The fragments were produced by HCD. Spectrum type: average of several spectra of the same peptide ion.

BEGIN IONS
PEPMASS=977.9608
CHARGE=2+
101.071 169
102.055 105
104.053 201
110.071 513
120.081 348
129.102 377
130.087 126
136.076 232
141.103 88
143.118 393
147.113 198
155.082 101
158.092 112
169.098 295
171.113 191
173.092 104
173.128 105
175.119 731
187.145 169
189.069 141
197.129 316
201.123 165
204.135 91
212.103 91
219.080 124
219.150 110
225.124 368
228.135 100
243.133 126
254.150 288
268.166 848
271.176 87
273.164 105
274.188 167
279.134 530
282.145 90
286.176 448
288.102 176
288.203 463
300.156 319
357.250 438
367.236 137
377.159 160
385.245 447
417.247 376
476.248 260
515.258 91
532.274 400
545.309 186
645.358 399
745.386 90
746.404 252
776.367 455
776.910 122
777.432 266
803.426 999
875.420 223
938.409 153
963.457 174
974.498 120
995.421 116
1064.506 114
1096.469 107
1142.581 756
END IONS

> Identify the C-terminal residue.
Arginine (R)

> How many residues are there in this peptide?
The peptide is 19 residues long.

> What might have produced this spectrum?
GGLRSCM(ox)GLTGCGTIDELR (99%)

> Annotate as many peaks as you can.
| m/z | ion |
|---|---|
| 175.12 | y1+ |
| 288.20 | y2+ |
| 417.25 | y3+ |
| 532.27 | y4+ |
| 645.36 | y5+ |
| 746.40 | y6+ |
| 803.43 | y7+ |
| 963.46 | y9+ |
| 1064.51 | y10+ |
| 228.14 | b3+ |
| 158.09 | y1-NH3+ |
| 271.18 | y2-NH3+ |
| 102.06 | immonium E |
| 104.05 | immonium M |

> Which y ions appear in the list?
y1, y2, y3, y4, y5, y6, y7, y9 and y10.

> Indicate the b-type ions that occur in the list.
b3.

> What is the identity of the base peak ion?
At m/z 803.426 the ion is y7+, which denotes the last 7 residues (GTIDELR), charge 1+.